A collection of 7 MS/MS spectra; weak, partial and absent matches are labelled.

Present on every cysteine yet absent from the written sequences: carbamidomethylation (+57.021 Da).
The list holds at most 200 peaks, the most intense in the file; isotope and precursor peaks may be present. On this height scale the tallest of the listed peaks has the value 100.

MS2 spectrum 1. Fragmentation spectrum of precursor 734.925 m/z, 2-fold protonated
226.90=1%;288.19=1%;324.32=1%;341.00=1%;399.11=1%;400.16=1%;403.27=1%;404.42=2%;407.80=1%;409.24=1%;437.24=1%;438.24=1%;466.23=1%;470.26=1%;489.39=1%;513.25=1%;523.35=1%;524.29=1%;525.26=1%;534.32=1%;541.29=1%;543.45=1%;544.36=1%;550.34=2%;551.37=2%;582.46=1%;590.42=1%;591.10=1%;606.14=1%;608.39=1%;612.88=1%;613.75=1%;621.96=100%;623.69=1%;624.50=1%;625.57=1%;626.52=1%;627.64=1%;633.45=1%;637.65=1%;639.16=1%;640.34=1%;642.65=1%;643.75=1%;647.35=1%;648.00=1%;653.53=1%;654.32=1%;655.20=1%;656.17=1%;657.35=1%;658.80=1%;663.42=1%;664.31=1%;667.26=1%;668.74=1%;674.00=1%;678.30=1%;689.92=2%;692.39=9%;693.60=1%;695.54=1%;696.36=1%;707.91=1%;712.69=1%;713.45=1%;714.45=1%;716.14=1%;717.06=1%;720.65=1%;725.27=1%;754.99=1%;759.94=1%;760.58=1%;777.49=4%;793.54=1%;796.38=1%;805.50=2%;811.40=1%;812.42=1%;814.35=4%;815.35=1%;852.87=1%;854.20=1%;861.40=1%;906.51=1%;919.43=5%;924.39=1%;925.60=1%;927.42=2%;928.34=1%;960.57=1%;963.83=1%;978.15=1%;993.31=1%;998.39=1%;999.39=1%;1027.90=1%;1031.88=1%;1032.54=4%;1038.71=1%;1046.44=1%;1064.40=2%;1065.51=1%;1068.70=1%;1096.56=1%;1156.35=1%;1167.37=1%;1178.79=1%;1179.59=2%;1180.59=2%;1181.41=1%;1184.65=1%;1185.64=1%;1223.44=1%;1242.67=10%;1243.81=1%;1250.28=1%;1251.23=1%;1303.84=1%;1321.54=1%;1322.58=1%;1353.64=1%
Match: IIPIINIPEFGDK (fairly confident)
Modifications: none | Intensity explained: 66% | Cleavages seen: 5 of 12 | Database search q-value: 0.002 | Stretches of unproven order: P3-I4, P8-K13
Peak labels: b5 = 550.34, y11++ = 621.96, y6 = 692.39, b7 = 777.49, y7 = 805.50, y8 = 919.43, y9 = 1032.54, y11 = 1242.67, y11 isotope = 1243.81

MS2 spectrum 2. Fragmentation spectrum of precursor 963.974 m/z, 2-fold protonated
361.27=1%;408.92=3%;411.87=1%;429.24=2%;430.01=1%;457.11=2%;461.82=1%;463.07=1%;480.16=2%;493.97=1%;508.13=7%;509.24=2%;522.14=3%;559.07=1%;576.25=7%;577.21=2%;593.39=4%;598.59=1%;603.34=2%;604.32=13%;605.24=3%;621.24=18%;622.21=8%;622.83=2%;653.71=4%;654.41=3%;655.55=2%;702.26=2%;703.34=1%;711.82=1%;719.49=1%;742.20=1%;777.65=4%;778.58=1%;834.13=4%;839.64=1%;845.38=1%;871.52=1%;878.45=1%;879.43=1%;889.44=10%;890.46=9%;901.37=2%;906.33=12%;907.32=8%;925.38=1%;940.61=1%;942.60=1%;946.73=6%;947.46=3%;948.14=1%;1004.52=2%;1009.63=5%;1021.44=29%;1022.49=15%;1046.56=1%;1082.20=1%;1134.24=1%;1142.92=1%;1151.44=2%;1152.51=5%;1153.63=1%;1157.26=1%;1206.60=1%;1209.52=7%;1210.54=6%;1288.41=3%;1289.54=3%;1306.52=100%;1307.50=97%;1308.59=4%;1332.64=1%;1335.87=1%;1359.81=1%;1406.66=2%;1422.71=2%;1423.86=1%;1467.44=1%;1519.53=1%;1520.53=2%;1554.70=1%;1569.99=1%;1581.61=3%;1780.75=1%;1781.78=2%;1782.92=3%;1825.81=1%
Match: IFFNVPGMPFSNDSNLK (confident)
Modifications: none | Intensity explained: 70% | Cleavages seen: 6 of 16 | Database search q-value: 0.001 | Stretches of unproven order: I1-F2, F3-N4, P6-G7, P9-N12, D13-K17
Peak labels: b4 = 522.14, y5 = 576.25, y5 isotope = 577.21, a5 = 593.39, b5-NH3 = 604.32, b5 = 621.24, b5 isotope = 622.21, y12++ = 653.71, y15++ = 834.13, b8-NH3 = 889.44, b8 = 906.33, y9 = 1021.44, y9 isotope = 1022.49, y10 = 1152.51, y10 isotope = 1153.63, y12-H2O = 1288.41, y12-NH3 = 1289.54, y12 = 1306.52, y12 isotope = 1307.50

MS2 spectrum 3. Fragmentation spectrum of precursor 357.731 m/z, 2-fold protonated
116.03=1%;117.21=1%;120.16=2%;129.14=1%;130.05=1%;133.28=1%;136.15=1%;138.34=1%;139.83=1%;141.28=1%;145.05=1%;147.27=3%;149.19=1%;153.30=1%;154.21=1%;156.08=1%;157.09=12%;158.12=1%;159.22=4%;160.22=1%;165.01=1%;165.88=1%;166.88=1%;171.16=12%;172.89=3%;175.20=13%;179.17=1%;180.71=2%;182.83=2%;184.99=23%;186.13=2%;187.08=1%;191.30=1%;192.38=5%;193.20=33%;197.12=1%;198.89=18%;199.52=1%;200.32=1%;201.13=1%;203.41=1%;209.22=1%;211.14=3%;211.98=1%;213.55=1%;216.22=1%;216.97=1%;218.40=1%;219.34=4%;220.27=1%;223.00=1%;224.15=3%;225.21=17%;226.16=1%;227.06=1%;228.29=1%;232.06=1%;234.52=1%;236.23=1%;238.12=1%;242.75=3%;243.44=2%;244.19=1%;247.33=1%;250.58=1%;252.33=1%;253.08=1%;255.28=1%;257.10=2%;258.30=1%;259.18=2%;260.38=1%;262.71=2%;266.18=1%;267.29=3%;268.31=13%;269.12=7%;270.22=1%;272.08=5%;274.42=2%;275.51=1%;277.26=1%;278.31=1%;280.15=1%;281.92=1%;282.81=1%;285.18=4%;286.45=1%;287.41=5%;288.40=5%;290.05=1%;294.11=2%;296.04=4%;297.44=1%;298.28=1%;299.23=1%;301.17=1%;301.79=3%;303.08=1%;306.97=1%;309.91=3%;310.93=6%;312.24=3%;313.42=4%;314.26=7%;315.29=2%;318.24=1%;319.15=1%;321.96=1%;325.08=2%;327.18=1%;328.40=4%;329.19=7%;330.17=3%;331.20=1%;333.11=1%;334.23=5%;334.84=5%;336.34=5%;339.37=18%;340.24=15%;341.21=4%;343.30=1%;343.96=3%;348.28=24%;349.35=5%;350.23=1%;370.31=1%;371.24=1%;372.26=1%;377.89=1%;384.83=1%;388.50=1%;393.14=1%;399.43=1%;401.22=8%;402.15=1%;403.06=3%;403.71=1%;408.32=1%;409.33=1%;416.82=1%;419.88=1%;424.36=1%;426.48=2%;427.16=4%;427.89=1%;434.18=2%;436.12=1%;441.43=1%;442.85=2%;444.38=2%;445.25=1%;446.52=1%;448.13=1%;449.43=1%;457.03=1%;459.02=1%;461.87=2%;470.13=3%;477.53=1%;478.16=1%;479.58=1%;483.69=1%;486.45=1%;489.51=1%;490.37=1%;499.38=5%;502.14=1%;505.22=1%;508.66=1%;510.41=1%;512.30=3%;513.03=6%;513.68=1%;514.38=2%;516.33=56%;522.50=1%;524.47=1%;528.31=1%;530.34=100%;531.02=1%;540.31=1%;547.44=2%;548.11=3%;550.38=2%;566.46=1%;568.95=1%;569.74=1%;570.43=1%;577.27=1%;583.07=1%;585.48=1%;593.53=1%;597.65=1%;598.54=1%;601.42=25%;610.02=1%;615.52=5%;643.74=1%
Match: no peptide assigned

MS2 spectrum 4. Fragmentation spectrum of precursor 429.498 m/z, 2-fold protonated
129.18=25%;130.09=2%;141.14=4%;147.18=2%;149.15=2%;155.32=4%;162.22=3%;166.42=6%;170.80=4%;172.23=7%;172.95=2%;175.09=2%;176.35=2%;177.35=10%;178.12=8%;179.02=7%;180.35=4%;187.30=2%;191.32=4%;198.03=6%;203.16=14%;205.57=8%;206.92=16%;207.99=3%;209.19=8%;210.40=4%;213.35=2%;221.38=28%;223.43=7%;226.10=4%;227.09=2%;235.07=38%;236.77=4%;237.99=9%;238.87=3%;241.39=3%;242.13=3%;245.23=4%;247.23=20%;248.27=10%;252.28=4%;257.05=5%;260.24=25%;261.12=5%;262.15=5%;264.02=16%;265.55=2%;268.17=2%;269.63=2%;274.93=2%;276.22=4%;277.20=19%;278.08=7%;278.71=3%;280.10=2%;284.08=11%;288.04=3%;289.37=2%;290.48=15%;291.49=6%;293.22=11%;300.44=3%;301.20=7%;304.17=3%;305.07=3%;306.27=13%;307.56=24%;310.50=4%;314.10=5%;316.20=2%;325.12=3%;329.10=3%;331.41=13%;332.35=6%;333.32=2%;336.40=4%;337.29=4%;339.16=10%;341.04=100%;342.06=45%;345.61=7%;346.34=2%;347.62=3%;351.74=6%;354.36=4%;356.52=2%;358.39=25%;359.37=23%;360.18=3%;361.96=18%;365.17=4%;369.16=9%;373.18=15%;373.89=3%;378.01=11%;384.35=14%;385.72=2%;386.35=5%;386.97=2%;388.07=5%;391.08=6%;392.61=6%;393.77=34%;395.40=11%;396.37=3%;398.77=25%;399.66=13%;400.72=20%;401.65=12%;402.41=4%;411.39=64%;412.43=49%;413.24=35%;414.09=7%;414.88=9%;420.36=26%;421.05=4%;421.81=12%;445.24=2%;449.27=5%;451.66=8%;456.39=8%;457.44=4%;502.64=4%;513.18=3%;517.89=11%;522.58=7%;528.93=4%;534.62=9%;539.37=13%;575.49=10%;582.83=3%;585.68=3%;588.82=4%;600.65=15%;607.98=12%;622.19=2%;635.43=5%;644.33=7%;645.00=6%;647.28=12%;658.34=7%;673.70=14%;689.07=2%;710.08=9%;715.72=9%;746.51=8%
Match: no reliable match

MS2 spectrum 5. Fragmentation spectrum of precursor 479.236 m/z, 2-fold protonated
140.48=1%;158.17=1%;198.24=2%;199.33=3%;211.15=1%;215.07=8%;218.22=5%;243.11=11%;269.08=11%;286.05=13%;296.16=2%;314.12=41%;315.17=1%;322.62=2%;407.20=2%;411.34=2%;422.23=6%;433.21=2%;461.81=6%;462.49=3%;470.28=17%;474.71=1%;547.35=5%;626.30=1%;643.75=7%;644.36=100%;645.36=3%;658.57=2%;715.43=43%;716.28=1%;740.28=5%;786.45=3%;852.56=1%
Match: no confident match

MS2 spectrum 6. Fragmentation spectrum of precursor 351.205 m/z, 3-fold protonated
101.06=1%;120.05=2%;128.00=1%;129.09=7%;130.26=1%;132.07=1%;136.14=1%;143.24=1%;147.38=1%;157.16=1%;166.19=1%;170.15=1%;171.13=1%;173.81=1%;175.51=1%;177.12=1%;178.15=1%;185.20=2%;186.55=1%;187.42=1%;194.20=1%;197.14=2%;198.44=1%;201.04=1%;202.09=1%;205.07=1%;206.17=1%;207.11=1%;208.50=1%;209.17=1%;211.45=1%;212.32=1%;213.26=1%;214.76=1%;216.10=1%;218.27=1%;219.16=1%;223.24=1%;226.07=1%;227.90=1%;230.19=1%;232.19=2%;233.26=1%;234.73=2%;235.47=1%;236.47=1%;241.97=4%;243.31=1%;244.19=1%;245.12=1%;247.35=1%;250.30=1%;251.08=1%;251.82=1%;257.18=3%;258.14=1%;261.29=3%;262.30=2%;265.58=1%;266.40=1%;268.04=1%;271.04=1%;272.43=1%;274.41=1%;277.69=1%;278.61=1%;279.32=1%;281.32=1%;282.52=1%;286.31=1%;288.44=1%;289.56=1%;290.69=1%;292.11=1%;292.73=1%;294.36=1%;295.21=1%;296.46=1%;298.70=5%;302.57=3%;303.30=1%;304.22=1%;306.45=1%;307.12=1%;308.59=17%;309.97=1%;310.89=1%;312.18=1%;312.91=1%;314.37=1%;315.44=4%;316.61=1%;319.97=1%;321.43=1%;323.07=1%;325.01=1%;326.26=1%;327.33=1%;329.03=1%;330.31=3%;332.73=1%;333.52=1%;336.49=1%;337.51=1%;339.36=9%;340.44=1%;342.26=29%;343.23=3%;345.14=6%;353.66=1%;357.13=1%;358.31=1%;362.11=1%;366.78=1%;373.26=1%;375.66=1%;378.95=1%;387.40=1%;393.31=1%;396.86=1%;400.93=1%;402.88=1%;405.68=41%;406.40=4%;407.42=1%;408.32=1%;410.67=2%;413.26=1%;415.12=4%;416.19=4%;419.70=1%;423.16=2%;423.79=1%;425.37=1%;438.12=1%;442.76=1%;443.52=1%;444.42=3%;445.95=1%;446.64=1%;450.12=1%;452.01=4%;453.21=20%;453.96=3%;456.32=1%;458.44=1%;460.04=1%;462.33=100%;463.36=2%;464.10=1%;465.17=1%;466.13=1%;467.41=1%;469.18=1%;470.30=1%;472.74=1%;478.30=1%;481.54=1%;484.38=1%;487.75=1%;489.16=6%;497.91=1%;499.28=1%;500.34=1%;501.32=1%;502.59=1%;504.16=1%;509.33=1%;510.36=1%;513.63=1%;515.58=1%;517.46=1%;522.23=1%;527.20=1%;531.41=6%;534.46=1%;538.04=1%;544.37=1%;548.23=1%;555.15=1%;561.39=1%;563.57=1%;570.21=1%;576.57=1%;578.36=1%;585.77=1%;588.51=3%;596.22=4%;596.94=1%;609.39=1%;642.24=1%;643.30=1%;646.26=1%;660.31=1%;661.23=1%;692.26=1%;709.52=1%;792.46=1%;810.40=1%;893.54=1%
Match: GALTLPHGTGK (fairly confident)
Modifications: none | Intensity explained: 47% | Cleavages seen: 3 of 10 | Stretches of unproven order: G1-A2, T4-L5, P6-K11
Peak labels: y6++ = 298.70, y9+++ = 308.59, y8++ = 405.68, b10++ or y9-H2O++ = 453.21, y9++ = 462.33, y6 = 596.22

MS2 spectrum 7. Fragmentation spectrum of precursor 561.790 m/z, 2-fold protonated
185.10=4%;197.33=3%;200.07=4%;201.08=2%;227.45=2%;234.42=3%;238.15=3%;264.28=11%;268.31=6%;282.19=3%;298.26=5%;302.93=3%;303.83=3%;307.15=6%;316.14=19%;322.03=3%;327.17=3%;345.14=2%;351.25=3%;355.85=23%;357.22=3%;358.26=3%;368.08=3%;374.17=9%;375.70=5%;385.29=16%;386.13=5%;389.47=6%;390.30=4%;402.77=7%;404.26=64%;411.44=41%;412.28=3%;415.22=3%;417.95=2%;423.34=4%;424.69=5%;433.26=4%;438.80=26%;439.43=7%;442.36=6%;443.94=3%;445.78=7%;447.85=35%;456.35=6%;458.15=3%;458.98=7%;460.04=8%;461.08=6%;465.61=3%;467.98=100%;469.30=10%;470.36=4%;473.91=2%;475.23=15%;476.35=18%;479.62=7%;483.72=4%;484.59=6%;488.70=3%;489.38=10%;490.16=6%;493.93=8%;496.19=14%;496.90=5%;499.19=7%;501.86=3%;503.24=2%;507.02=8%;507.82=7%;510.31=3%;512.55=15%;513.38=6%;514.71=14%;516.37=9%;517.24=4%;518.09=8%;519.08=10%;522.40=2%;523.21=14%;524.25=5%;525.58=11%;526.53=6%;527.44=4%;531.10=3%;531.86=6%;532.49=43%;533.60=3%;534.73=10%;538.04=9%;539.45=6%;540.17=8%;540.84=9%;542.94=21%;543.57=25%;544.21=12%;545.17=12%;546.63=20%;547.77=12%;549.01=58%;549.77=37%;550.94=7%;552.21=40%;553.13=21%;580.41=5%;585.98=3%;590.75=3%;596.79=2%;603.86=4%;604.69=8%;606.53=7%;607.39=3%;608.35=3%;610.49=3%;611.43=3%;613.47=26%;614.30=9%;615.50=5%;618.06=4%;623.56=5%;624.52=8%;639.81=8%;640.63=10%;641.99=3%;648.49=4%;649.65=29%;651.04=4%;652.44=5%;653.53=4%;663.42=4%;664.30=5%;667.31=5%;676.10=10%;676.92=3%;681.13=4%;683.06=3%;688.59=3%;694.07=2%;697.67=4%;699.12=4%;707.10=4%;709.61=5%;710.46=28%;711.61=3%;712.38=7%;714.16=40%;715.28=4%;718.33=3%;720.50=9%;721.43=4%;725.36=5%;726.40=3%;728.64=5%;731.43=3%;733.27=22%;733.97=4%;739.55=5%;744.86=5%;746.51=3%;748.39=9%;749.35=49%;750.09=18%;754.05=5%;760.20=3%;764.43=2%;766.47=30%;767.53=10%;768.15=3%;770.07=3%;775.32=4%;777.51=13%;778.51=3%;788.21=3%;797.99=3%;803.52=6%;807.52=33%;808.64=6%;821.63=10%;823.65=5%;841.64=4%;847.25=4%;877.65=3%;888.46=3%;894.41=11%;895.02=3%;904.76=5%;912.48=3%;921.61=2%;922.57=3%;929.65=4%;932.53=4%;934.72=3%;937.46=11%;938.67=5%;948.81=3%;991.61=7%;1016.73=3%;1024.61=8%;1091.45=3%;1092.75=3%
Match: MPSPPPAAAAGR (fairly confident)
Modifications: none | Intensity explained: 19% | Cleavages seen: 7 of 11 | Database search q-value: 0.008 | Stretches of unproven order: A9-R12
Peak labels: b3 = 316.14, y8++ = 355.85, y4 = 374.17, a4 = 385.29, y9++ = 404.26, y10++ = 447.85, b5 = 510.31, y6 = 516.37, y6 isotope = 517.24, y7 = 613.47, y7 isotope = 614.30, y8 = 710.46, y8 isotope = 711.61, b8 = 749.35, y9 = 807.52, y9 isotope = 808.64, y10 = 894.41, y11 = 991.61

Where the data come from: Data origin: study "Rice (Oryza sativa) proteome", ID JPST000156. Sample species: Oryza sativa. Proteolytic enzyme: trypsin. MS/MS acquired on LTQ Orbitrap. MS2 resolution: low (0.5 m/z tolerance).